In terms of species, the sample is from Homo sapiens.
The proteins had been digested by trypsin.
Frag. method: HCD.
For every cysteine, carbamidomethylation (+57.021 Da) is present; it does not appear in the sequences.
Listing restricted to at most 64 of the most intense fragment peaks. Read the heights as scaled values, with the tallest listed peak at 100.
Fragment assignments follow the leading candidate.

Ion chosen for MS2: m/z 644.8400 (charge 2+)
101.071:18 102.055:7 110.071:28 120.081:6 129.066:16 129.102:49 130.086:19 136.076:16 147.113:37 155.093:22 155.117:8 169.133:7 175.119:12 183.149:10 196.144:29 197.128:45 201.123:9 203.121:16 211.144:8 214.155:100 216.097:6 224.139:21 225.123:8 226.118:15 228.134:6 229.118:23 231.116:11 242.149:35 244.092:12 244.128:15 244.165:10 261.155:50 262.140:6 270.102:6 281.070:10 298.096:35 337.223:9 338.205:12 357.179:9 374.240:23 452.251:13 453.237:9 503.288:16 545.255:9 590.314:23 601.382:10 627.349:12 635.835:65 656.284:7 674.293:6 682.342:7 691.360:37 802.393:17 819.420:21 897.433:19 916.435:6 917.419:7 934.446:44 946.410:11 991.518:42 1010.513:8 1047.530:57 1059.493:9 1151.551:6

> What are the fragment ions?
147.113 -> y(1)+, 261.155 -> y(2)+, 374.240 -> y(3)+, 590.314 -> y(5)+, 691.360 -> y(6)+, 819.420 -> y(7)+, 934.446 -> y(8)+, 1047.530 -> y(9)+, 242.149 -> b(2)+, 129.102 -> y(1)-H2O+, 130.086 -> y(1)-NH3+, 244.128 -> y(2)-NH3+, 802.393 -> y(7)-NH3+, 916.435 -> y(8)-H2O+, 917.419 -> y(8)-NH3+, 224.139 -> b(2)-H2O+, 225.123 -> b(2)-NH3+, 337.223 -> b(3)-H2O+, 338.205 -> b(3)-NH3+, 452.251 -> b(4)-H2O+, 453.237 -> b(4)-NH3+, 682.342 -> b(6)-NH3+, 897.433 -> b(8)-H2O+, 1010.513 -> b(9)-H2O+, 101.071 -> a(1)+, 214.155 -> a(2)+, 635.835 -> parent-H2O++, 201.123 -> int. LD-CO, 216.097 -> int. DQ-CO, 228.134 -> int. IN, 229.118 -> int. LD, 244.092 -> int. DQ, 357.179 -> int. LDQ, 102.055 -> Imm-E

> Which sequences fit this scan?
1. QILDQTSEINK - 0.99

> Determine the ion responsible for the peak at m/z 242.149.
At m/z 242.149: b(2)+, corresponding to the first 2 residues (QI), charge 1+.

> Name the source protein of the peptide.
Angiopoietin-2 (ANGPT2, O15123), residues 173 to 183.

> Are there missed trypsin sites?
There are none.